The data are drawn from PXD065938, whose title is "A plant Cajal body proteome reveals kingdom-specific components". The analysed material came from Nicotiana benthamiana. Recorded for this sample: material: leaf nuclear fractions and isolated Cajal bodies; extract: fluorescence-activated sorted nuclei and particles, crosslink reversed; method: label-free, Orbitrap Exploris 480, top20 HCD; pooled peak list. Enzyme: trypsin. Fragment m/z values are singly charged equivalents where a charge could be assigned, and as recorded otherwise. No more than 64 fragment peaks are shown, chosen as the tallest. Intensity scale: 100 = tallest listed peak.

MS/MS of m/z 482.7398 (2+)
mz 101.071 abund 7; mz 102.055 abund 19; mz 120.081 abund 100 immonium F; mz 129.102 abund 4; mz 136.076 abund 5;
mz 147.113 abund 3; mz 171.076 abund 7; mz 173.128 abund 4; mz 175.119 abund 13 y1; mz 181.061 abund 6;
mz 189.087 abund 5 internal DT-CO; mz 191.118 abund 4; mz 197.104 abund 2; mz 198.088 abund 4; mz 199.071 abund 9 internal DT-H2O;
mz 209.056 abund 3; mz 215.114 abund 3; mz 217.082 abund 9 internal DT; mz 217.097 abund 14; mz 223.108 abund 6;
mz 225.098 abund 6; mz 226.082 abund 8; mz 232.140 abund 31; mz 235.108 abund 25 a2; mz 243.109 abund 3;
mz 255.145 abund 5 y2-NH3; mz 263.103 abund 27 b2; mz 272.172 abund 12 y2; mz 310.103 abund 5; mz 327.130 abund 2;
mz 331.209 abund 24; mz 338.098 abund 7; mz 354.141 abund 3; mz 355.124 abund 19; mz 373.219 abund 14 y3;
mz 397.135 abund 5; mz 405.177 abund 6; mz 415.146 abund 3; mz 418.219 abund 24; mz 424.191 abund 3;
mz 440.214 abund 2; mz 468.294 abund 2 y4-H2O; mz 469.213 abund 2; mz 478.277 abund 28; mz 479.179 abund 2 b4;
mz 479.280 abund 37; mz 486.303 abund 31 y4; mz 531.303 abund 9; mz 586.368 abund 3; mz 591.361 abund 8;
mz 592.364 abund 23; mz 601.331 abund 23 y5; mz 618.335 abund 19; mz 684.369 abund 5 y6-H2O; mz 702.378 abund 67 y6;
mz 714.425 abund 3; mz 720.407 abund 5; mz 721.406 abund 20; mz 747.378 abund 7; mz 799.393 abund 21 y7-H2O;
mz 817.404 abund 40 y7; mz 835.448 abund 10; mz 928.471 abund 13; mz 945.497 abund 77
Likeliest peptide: FDTDLTPR, probability 0.99
Calculated mass: 963.4662 Da | Precursor error: -1.2 ppm | Explained intensity: 45% | Backbone bonds with an ion: 7 of 7 | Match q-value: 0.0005 | Observed mass: 963.465 Da | Residues whose order the peaks leave open: none